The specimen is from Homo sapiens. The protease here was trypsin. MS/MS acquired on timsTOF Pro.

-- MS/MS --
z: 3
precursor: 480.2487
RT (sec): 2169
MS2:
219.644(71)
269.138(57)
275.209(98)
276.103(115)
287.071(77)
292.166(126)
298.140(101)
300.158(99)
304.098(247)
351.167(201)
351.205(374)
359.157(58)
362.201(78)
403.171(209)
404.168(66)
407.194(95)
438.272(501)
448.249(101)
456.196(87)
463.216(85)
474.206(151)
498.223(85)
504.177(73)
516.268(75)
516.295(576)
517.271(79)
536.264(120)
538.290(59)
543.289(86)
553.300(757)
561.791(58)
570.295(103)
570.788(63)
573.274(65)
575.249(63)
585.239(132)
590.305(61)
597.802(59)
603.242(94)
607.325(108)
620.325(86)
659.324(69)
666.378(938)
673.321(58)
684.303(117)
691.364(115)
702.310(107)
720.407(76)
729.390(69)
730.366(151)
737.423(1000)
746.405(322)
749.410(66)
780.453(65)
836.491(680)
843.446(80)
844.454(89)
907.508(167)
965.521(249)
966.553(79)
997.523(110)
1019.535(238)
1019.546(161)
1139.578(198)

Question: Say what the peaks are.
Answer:
m/z 219.644: y3^2+
m/z 275.209: y2
m/z 276.103: internal-C[+71.0371]E-28
m/z 292.166: internal-YK
m/z 300.158: b3
m/z 304.098: internal-C[+71.0371]E
m/z 407.194: internal-DYK
m/z 438.272: y3
m/z 456.196: b4-18
m/z 474.206: b4
m/z 536.264: y4-17
m/z 553.300: y4
m/z 570.295: y9^2+
m/z 575.249: a5
m/z 585.239: b5-18
m/z 603.242: b5
m/z 666.378: y5
m/z 684.303: b6-18
m/z 702.310: b6
m/z 737.423: y6
m/z 836.491: y7
m/z 965.521: y8
m/z 1139.578: y9

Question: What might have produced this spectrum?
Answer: EAVC[+71.0371]EVALDYKK
Posterior probability: 0.99